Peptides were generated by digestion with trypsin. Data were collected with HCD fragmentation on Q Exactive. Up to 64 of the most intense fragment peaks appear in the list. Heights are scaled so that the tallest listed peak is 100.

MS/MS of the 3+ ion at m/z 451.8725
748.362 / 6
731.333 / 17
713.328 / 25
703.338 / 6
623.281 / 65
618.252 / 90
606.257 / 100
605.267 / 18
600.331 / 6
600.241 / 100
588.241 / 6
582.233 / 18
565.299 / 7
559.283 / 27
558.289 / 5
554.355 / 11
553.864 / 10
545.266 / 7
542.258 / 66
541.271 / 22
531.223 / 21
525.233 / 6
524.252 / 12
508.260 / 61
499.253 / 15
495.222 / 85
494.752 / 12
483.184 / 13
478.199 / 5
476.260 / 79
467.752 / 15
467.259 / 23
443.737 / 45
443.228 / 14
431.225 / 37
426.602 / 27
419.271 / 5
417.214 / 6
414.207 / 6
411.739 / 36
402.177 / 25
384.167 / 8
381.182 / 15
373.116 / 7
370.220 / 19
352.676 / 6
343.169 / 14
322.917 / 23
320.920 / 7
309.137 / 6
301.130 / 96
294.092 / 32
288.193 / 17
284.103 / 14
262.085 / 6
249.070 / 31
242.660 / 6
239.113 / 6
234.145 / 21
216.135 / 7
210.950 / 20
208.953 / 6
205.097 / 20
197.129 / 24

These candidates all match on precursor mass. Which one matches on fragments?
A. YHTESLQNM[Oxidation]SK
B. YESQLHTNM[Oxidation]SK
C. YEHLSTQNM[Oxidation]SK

YHTESLQNM[Oxidation]SK, option A.

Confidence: highly likely
Peak assignments:
234.145,y2
381.182,y3
495.222,y4
623.281,y5
301.130,b2
402.177,b3
531.223,b4
618.252,b5
731.333,b6
216.135,y2-18
431.225,y4-64
478.199,y4-17
239.113,y4-18^2
559.283,y5-64
605.267,y5-18
606.257,y5-17
384.167,b3-18
600.241,b5-18
713.328,b6-18
703.338,a6
262.085,int(NM[Oxidation])
443.228,int(SLQN)